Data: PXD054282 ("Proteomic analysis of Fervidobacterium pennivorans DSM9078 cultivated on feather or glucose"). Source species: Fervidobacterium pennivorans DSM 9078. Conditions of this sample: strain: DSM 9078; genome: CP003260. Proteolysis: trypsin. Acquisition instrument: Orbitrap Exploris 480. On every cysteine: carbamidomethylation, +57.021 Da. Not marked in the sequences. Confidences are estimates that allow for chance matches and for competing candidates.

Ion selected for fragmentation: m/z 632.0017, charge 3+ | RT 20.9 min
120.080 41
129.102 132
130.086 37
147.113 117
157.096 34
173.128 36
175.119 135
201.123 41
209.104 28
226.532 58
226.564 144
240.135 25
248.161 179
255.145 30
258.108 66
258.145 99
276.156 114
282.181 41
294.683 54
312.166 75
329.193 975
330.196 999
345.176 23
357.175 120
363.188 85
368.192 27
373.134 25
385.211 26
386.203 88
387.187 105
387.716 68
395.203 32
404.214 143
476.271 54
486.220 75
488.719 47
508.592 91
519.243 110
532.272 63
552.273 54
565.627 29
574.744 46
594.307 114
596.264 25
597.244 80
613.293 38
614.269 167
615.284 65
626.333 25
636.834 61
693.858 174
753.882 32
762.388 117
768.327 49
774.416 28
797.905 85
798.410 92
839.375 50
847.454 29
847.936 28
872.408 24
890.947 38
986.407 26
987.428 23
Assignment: ISVAHNGNIVDADEKRR (prob. 99%)
Modifications: none
Elemental formula: C78H132N28O27
Calculated monoisotopic mass: 1892.9817 Da
Mass error: +0.8 ppm
Matched intensity: 20%
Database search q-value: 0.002
Protein match: Amidophosphoribosyltransferase (purF, H9UES0)
Order not fixed by the main ion series: G7-D11, A12-D13, E14-R16
Interpreted peaks:
  173.128 a(2)
  175.119 y(1)
  201.123 b(2)
  282.181 b(3)-H2O
  294.683 y(4)++
  387.716 y(6)++
  532.272 y(14)+++
  552.273 b(11)-NH3++
  594.307 y(16)+++
  626.333 precursor-NH3+++
  636.834 y(11)++
  693.858 y(12)++
  753.882 y(13)-NH3++
  762.388 y(13)++
  774.416 y(6)
  797.905 y(14)++
  798.410 y(14)++ iso1
  890.947 y(16)++